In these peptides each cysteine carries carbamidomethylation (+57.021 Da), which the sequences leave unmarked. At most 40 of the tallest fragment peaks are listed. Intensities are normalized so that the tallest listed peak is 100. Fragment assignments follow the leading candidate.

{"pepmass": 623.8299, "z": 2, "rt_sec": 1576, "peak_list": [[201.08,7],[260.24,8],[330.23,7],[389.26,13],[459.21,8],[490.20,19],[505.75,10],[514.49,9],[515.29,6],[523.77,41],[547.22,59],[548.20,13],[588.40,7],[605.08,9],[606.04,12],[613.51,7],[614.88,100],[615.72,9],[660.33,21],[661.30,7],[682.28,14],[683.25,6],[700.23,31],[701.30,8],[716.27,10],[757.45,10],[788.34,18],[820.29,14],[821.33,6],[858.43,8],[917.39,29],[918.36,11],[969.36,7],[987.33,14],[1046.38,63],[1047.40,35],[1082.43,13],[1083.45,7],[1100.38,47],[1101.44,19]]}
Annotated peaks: precursor-H2O^2+ (614.88), y_9 (1046.38), y_5 (547.22), b_10 (1100.38), y_9^2+ (523.77), y_9 13C (1047.40), b_6 (700.23), y_8 (917.39), y_6 (660.33), y_4 (490.20), b_10 13C (1101.44), y_7 (788.34), b_9 (987.33), b_6-H2O (682.28), y_3 (389.26), b_10-H2O (1082.43), y_5 13C (548.20), y_8 13C (918.36), b_4 or y_8^2+ (459.21), b_8 (858.43), b_6 13C (701.30), y_2 (260.24), b_3 (330.23), b_9-H2O (969.36), y_6 13C (661.30), b_2 (201.08)
Putative peptide: SIEEQLGTEIK (90%); alternatively EELSELASQIK (5%)
More than one sequence is compatible with the scan.
Modified residues: none; Bonds covered: 9 of 10

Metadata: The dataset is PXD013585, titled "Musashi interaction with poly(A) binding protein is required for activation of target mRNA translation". This sample is of Xenopus laevis origin. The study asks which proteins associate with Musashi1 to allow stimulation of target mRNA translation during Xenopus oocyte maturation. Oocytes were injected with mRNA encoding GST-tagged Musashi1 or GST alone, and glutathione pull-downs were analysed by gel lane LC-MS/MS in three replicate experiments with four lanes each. Peptides were produced with trypsin as the protease. Data acquired on LTQ Orbitrap Velos. The fragment scans are low resolution (about ±0.5 m/z).